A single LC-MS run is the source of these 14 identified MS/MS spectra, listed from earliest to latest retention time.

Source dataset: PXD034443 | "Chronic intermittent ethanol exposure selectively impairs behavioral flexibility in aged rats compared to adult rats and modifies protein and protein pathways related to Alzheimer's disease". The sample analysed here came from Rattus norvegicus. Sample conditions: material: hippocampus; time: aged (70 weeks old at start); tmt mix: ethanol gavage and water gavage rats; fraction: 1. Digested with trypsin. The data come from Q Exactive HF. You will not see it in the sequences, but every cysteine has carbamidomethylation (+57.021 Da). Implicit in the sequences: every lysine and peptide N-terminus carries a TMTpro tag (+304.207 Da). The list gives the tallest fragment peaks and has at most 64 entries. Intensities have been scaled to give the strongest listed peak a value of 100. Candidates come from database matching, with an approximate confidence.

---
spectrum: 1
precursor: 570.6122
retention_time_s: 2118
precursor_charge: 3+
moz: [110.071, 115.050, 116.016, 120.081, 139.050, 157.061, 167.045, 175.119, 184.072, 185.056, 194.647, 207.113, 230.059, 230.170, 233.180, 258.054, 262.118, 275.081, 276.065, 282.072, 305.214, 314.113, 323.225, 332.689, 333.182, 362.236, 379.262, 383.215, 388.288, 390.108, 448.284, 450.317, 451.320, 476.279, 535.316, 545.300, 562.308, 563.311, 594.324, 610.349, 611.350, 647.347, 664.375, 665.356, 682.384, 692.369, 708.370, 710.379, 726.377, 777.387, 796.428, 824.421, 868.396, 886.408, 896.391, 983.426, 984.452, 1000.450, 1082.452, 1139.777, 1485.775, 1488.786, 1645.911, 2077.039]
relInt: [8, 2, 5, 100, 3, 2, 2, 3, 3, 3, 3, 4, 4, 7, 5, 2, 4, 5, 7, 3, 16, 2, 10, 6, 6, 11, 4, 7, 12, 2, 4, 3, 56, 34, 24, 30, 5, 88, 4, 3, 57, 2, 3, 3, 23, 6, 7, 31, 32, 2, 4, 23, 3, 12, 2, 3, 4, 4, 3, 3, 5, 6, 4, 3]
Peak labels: 451.320 -> y1; 611.350 -> y2; 726.377 -> y3; 886.408 -> y4; 1000.450 -> y5; 362.236 -> b1; 476.279 -> b2; 563.311 -> b3; 710.379 -> b4; 824.421 -> b5; 984.452 -> b6; 594.324 -> y2-NH3; 708.370 -> y3-H2O; 868.396 -> y4-H2O; 983.426 -> y5-NH3; 545.300 -> b3-H2O; 692.369 -> b4-H2O; 1082.452 -> b7-NH3; 448.284 -> a2; 535.316 -> a3; 682.384 -> a4; 796.428 -> a5; 262.118 -> internal-FN; 275.081 -> internal-NC; 276.065 -> internal-CD; 390.108 -> internal-NCD; 120.081 -> Imm-F; 305.214 -> intact tag
Candidate sequences: {"GNSFNCDCK": "secure"}

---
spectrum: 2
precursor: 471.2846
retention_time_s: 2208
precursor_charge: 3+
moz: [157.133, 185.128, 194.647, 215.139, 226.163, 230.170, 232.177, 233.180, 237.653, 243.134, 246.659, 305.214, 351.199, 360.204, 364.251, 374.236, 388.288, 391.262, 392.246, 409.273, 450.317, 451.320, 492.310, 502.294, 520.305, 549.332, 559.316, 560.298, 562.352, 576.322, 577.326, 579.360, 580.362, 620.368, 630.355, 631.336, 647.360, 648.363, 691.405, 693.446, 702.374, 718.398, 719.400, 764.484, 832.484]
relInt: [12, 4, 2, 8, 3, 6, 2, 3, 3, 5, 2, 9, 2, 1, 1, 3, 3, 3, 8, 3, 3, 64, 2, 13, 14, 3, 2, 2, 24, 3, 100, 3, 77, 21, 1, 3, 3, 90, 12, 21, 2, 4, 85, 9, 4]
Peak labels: 451.320 -> y1; 226.163 -> y1++; 580.362 -> y2; 693.446 -> y3; 764.484 -> y4; 392.246 -> b1; 520.305 -> b2; 577.326 -> b3; 648.363 -> b4; 719.400 -> b5; 832.484 -> b6; 562.352 -> y2-H2O; 374.236 -> y4-NH3++; 502.294 -> b2-H2O; 559.316 -> b3-H2O; 560.298 -> b3-NH3; 630.355 -> b4-H2O; 631.336 -> b4-NH3; 702.374 -> b5-NH3; 364.251 -> a1; 492.310 -> a2; 549.332 -> a3; 620.368 -> a4; 691.405 -> a5; 157.133 -> internal-AL-CO; 185.128 -> internal-AL; 215.139 -> internal-LE-CO; 243.134 -> internal-LE; 305.214 -> intact tag
Candidate sequences: {"SQGAALEK": "secure"}

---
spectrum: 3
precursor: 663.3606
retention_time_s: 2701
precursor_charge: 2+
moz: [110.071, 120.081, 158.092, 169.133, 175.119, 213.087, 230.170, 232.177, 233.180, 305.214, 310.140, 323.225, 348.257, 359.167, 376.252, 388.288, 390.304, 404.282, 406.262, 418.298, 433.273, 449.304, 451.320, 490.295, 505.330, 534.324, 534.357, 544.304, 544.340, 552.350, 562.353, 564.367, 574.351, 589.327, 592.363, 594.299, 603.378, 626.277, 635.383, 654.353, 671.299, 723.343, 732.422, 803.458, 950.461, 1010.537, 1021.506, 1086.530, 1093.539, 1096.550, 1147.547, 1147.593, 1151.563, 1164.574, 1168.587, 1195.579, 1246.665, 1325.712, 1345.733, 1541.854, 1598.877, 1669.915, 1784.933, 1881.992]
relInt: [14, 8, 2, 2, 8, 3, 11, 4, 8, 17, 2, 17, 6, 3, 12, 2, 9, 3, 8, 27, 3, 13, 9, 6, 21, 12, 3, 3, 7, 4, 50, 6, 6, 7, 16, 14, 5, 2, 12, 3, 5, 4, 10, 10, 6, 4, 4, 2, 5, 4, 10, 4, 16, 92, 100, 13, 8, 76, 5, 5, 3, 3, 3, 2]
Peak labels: 175.119 -> y1; 594.299 -> y5; 723.343 -> y6; 950.461 -> y8; 376.252 -> b1; 490.295 -> b2; 603.378 -> b3; 732.422 -> b4; 803.458 -> b5; 158.092 -> y1-NH3; 359.167 -> y3-NH3; 348.257 -> a1; 654.353 -> p-H2O++; 1325.712 -> p; 120.081 -> Imm-F; 305.214 -> intact tag
Candidate sequences: {"ANIEAFNSR": "probable"}

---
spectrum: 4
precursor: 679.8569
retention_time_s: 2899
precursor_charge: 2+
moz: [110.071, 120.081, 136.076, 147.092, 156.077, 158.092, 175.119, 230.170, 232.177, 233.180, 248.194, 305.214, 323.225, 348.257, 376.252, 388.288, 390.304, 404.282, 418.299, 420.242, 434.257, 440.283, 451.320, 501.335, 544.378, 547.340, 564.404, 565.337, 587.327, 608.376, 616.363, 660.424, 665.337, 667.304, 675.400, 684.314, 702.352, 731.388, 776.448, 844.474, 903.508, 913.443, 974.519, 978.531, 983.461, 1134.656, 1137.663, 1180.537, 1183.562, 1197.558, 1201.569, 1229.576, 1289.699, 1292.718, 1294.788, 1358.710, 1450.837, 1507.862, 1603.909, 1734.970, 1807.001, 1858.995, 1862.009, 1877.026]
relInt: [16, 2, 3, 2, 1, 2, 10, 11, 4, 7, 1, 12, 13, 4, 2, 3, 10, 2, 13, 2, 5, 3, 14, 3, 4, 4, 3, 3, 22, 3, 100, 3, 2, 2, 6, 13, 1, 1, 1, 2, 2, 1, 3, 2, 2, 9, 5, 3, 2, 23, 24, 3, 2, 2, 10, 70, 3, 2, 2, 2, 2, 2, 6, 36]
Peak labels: 175.119 -> y1; 684.314 -> y5; 983.461 -> y8; 376.252 -> b1; 675.400 -> b4; 158.092 -> y1-NH3; 348.257 -> a1; 1358.710 -> p; 136.076 -> Imm-Y; 305.214 -> intact tag
Candidate sequences: {"AALDMQSYR": "probable"}

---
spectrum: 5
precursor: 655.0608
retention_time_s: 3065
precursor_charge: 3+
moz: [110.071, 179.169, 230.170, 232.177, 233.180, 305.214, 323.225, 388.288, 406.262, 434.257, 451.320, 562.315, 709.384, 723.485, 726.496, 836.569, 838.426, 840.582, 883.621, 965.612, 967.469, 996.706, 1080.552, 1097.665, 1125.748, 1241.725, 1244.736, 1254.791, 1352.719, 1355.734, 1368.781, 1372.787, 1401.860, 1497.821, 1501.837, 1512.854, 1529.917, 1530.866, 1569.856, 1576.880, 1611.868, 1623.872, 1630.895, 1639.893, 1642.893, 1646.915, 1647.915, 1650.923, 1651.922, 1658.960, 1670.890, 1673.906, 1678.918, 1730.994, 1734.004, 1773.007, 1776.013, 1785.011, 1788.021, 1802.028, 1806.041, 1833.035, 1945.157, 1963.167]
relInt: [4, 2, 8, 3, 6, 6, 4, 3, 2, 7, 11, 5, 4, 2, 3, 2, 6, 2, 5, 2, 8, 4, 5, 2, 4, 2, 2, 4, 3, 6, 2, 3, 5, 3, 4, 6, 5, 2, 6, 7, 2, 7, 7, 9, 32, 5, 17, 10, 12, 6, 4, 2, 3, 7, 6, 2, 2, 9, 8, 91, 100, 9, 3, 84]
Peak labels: 451.320 -> y1; 883.621 -> y2; 996.706 -> y3; 1125.748 -> y4; 1254.791 -> y5; 1401.860 -> y6; 1529.917 -> y7; 434.257 -> b1; 562.315 -> b2; 709.384 -> b3; 838.426 -> b4; 967.469 -> b5; 1080.552 -> b6; 1512.854 -> b7; 406.262 -> a1; 1963.167 -> p; 305.214 -> intact tag
Candidate sequences: {"EQFEELKK": "probable"}

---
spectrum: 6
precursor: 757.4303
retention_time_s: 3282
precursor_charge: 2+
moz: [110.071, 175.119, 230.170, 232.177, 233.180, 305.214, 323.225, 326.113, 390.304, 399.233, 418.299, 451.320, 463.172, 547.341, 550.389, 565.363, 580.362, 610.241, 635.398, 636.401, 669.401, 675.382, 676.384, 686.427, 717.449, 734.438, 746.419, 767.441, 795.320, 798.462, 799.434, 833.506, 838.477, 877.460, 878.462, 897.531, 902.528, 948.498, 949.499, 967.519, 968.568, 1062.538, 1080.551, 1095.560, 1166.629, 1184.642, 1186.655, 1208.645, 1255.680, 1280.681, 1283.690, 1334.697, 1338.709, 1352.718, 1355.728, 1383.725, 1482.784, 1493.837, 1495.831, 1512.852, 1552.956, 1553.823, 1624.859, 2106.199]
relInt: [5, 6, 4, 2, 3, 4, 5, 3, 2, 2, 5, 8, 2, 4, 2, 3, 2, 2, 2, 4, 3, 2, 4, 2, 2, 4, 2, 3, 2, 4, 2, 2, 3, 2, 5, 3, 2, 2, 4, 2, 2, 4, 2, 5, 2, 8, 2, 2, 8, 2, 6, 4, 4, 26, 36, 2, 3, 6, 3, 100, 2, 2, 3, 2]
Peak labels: 451.320 -> y1; 565.363 -> y2; 636.401 -> y3; 767.441 -> y4; 838.477 -> y5; 967.519 -> y6; 418.299 -> b1; 547.341 -> b2; 676.384 -> b3; 878.462 -> b5; 949.499 -> b6; 390.304 -> a1; 305.214 -> intact tag
Candidate sequences: {"LEEAMANK": "probable"}

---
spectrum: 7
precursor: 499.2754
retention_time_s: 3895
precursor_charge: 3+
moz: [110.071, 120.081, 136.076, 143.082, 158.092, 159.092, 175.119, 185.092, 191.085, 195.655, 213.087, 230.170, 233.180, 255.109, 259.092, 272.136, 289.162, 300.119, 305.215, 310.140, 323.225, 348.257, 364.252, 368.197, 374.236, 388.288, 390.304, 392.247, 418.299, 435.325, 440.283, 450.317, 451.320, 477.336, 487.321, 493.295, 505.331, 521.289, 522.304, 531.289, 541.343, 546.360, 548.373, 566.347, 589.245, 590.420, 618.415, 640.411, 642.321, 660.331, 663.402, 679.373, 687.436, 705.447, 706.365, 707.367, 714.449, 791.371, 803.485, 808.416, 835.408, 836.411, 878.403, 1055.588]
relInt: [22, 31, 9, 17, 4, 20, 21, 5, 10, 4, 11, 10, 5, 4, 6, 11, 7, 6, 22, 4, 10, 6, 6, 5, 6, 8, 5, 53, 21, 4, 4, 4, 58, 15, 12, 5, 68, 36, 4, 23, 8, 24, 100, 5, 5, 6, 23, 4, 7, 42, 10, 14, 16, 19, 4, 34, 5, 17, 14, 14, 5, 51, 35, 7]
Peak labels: 175.119 -> y1; 289.162 -> y2; 531.289 -> y4; 660.331 -> y5; 791.371 -> y6; 878.403 -> y7; 392.247 -> b1; 505.331 -> b2; 618.415 -> b3; 705.447 -> b4; 158.092 -> y1-NH3; 272.136 -> y2-NH3; 642.321 -> y5-H2O; 487.321 -> b2-H2O; 687.436 -> b4-H2O; 364.252 -> a1; 477.336 -> a2; 590.420 -> a3; 305.215 -> intact tag
Candidate sequences: {"SLISMEEINR": "secure"}

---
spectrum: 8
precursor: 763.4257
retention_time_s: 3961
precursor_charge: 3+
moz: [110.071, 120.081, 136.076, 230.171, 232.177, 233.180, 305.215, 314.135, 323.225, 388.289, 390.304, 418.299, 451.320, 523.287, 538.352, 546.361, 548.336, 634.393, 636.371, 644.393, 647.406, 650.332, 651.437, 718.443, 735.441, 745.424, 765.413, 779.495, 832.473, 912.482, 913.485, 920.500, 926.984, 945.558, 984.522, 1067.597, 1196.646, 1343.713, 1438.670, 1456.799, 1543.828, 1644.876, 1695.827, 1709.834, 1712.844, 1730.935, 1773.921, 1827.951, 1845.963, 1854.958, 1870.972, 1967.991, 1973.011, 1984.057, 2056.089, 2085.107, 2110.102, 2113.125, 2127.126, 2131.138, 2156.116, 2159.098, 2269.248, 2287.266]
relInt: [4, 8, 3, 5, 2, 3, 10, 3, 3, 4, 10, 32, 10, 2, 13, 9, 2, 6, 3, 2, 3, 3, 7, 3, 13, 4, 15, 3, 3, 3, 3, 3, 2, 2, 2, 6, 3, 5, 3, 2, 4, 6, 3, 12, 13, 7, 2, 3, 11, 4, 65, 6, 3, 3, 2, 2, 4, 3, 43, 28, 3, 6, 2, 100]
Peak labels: 451.320 -> y1; 1067.597 -> y6; 1196.646 -> y7; 1343.713 -> y8; 1456.799 -> y9; 1543.828 -> y10; 1644.876 -> y11; 1773.921 -> y12; 1870.972 -> y13; 418.299 -> b1; 644.393 -> b3; 832.473 -> b5; 945.558 -> b6; 926.984 -> y13-H2O++; 390.304 -> a1; 120.081 -> Imm-F; 305.215 -> intact tag
Candidate sequences: {"LPETSLFETEETRK": "secure"}

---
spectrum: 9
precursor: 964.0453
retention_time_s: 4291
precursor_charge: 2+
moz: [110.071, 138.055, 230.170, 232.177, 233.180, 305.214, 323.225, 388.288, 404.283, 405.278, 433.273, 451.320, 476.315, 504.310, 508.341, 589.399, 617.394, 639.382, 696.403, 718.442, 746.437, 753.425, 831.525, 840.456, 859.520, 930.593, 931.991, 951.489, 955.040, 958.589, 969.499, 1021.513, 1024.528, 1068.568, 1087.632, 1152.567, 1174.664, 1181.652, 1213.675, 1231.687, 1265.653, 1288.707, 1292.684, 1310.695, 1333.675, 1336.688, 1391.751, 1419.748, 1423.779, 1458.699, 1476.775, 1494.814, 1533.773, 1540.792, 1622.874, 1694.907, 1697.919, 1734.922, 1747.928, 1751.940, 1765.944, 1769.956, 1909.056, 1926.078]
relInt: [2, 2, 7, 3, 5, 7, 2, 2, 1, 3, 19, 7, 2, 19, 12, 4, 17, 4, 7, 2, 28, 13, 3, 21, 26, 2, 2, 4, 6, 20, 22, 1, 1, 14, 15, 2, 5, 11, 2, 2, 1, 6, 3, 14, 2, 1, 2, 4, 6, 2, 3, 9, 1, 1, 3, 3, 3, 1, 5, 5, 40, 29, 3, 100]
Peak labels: 451.320 -> y1; 508.341 -> y2; 639.382 -> y3; 696.403 -> y4; 753.425 -> y5; 840.456 -> y6; 969.499 -> y7; 1068.568 -> y8; 1181.652 -> y9; 1310.695 -> y10; 1423.779 -> y11; 1494.814 -> y12; 433.273 -> b1; 504.310 -> b2; 617.394 -> b3; 746.437 -> b4; 859.520 -> b5; 958.589 -> b6; 1087.632 -> b7; 1174.664 -> b8; 1231.687 -> b9; 1288.707 -> b10; 1419.748 -> b11; 1476.775 -> b12; 951.489 -> y7-H2O; 1292.684 -> y10-H2O; 1213.675 -> b9-H2O; 405.278 -> a1; 476.315 -> a2; 589.399 -> a3; 718.442 -> a4; 831.525 -> a5; 930.593 -> a6; 1391.751 -> a11; 955.040 -> p-H2O++; 305.214 -> intact tag
Candidate sequences: {"QAIELVESGGMGK": "secure"}

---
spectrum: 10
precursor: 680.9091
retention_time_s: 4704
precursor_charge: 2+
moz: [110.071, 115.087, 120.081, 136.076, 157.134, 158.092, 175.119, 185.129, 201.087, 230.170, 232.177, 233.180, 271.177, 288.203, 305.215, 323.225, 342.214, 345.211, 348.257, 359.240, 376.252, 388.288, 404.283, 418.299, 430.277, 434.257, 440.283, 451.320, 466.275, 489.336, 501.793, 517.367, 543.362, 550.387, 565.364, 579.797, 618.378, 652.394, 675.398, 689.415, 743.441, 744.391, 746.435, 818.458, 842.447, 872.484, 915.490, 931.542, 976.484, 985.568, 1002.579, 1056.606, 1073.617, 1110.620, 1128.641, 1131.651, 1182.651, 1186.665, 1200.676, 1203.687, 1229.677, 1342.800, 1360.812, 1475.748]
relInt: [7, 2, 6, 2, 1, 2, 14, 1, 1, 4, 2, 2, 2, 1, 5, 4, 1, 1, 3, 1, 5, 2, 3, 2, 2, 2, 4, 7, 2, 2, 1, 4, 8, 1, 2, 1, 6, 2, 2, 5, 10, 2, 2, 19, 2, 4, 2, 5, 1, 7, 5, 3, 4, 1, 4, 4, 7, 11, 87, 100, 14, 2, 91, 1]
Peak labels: 175.119 -> y1; 288.203 -> y2; 359.240 -> y3; 430.277 -> y4; 543.362 -> y5; 743.441 -> y7; 872.484 -> y8; 985.568 -> y9; 376.252 -> b1; 489.336 -> b2; 618.378 -> b3; 689.415 -> b4; 818.458 -> b5; 931.542 -> b6; 1002.579 -> b7; 1073.617 -> b8; 158.092 -> y1-NH3; 271.177 -> y2-NH3; 342.214 -> y3-NH3; 348.257 -> a1; 1360.812 -> p; 305.215 -> intact tag
Candidate sequences: {"ALEAELAALR": "secure"}

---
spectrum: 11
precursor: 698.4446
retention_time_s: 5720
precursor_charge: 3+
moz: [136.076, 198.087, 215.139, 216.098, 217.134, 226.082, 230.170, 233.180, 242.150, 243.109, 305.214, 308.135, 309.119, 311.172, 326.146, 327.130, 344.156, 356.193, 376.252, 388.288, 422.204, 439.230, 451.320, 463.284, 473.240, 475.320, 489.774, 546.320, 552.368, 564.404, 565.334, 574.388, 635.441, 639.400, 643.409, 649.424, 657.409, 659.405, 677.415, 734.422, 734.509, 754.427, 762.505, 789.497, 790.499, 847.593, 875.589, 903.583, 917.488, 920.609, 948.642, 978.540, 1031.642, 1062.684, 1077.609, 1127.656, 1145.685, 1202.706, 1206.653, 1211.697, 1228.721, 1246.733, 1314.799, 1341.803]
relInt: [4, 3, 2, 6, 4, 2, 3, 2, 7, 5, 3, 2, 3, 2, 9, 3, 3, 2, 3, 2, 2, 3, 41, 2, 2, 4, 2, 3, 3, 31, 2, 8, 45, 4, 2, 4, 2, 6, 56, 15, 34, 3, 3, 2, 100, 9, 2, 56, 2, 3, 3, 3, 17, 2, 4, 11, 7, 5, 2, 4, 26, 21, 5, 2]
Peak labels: 451.320 -> y1; 564.404 -> y2; 635.441 -> y3; 734.509 -> y4; 847.593 -> y5; 948.642 -> y6; 1062.684 -> y7; 376.252 -> b1; 463.284 -> b2; 677.415 -> b4; 790.499 -> b5; 903.583 -> b6; 1031.642 -> b7; 1145.685 -> b8; 1246.733 -> b9; 643.409 -> y9-H2O++; 546.320 -> b3-H2O; 659.405 -> b4-H2O; 1228.721 -> b9-H2O; 1341.803 -> b10-H2O; 649.424 -> a4; 762.505 -> a5; 875.589 -> a6; 198.087 -> internal-NT-H2O; 215.139 -> internal-TL; 216.098 -> internal-NT; 242.150 -> internal-LQ; 243.109 -> internal-QN; 326.146 -> internal-QNT-H2O; 344.156 -> internal-QNT; 356.193 -> internal-LQN; 305.214 -> intact tag
Candidate sequences: {"ASTLLLQNTLVALK": "secure"}

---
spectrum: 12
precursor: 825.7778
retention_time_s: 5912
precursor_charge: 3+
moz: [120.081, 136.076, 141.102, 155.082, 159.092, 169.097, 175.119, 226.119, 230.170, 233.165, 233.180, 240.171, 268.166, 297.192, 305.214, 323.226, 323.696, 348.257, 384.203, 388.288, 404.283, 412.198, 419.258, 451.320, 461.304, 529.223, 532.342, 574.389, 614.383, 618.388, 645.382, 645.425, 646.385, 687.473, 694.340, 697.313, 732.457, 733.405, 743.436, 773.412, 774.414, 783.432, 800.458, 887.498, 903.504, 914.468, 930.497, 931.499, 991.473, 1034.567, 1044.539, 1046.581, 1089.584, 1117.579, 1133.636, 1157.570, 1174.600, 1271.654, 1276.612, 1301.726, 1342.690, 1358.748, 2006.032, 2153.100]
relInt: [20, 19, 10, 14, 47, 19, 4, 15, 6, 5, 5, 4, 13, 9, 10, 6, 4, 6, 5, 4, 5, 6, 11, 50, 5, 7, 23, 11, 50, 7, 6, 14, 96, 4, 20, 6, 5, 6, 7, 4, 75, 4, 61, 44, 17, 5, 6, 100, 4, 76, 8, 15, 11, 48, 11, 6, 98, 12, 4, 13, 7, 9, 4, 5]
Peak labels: 451.320 -> y1; 614.383 -> y2; 774.414 -> y3; 887.498 -> y4; 1034.567 -> y5; 1133.636 -> y6; 1301.726 -> y8; 1358.748 -> y9; 419.258 -> b1; 532.342 -> b2; 646.385 -> b3; 743.436 -> b4; 800.458 -> b5; 931.499 -> b6; 1117.579 -> b7; 1174.600 -> b8; 1271.654 -> b9; 1342.690 -> b10; 783.432 -> b5-NH3; 914.468 -> b6-NH3; 1157.570 -> b8-NH3; 618.388 -> a3; 903.504 -> a6; 1089.584 -> a7; 141.102 -> internal-PA-CO; 155.082 -> internal-PG; 169.097 -> internal-PA; 226.119 -> internal-GPA; 268.166 -> internal-PAV; 412.198 -> internal-WGPA; 529.223 -> internal-PGMWG; 120.081 -> Imm-F; 136.076 -> Imm-Y; 159.092 -> Imm-W; 305.214 -> intact tag
Candidate sequences: {"NLNPGMWGPAVFLCYK": "secure"}

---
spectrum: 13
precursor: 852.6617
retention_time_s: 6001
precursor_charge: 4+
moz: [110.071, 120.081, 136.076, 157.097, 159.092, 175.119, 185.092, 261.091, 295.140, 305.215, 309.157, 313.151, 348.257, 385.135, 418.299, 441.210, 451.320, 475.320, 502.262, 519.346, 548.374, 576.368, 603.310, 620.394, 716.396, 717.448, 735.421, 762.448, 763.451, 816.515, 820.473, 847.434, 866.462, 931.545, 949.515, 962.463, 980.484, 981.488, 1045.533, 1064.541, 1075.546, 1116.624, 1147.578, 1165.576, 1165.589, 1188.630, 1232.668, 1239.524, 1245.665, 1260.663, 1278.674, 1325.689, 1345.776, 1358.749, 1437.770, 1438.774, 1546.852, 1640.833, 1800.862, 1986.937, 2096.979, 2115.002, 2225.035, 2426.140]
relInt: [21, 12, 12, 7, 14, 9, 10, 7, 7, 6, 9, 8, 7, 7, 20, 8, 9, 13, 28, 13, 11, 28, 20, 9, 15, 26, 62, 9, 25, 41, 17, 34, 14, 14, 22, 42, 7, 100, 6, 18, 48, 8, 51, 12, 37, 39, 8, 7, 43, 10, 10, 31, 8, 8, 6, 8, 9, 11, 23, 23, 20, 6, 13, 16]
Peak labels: 175.119 -> y1; 502.262 -> y4; 603.310 -> y5; 716.396 -> y6; 847.434 -> y7; 962.463 -> y8; 1075.546 -> y9; 1188.630 -> y10; 1325.689 -> y11; 1438.774 -> y12; 1640.833 -> y14; 1800.862 -> y15; 1986.937 -> y16; 2115.002 -> y17; 418.299 -> b1; 519.346 -> b2; 620.394 -> b3; 735.421 -> b4; 866.462 -> b5; 981.488 -> b6; 1165.576 -> b8; 2096.979 -> y17-H2O; 2225.035 -> y18-H2O; 157.097 -> internal-PS-CO; 185.092 -> internal-PS; 295.140 -> internal-PSQ-H2O; 313.151 -> internal-PSQ; 441.210 -> internal-PSQQ; 110.071 -> Imm-H; 159.092 -> Imm-W; 305.215 -> intact tag
Candidate sequences: {"LTTDMDPSQQWCSDLHLLDMLTPTER": "secure"}

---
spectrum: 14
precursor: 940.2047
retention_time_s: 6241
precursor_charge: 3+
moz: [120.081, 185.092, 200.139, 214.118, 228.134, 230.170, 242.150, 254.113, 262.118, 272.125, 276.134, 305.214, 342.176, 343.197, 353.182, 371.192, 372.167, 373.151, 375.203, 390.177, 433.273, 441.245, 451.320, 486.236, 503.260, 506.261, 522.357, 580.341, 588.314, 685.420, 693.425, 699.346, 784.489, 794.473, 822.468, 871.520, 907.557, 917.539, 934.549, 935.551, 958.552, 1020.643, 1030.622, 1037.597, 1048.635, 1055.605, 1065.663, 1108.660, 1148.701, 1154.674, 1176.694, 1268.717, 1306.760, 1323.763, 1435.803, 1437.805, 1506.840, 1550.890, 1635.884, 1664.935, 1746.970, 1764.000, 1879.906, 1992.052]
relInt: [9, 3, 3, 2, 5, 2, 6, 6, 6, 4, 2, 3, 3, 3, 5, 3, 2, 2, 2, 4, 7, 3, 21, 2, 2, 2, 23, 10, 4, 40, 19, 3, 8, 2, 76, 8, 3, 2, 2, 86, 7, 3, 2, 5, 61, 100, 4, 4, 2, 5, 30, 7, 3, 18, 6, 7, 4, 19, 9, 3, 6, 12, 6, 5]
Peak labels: 451.320 -> y1; 522.357 -> y2; 685.420 -> y3; 784.489 -> y4; 871.520 -> y5; 958.552 -> y6; 1055.605 -> y7; 1154.674 -> y8; 1268.717 -> y9; 433.273 -> b1; 580.341 -> b2; 693.425 -> b3; 822.468 -> b4; 935.551 -> b5; 1048.635 -> b6; 1176.694 -> b7; 1323.763 -> b8; 1437.805 -> b9; 1550.890 -> b10; 1664.935 -> b11; 1764.000 -> b12; 1037.597 -> y7-H2O; 917.539 -> b5-H2O; 1030.622 -> b6-H2O; 1746.970 -> b12-NH3; 794.473 -> a4; 907.557 -> a5; 1020.643 -> a6; 1148.701 -> a7; 185.092 -> internal-PS; 200.139 -> internal-NI-CO; 214.118 -> internal-NV; 228.134 -> internal-NI; 242.150 -> internal-LQ; 254.113 -> internal-PSS-H2O; 262.118 -> internal-FN; 272.125 -> internal-PSS; 276.134 -> internal-QF; 342.176 -> internal-NIN; 371.192 -> internal-VPSS; 375.203 -> internal-FNI; 390.177 -> internal-QFN; 441.245 -> internal-NINV; 503.260 -> internal-LQFN; 120.081 -> Imm-F; 305.214 -> intact tag
Candidate sequences: {"QFLELLQFNINVPSSVYAK": "secure"}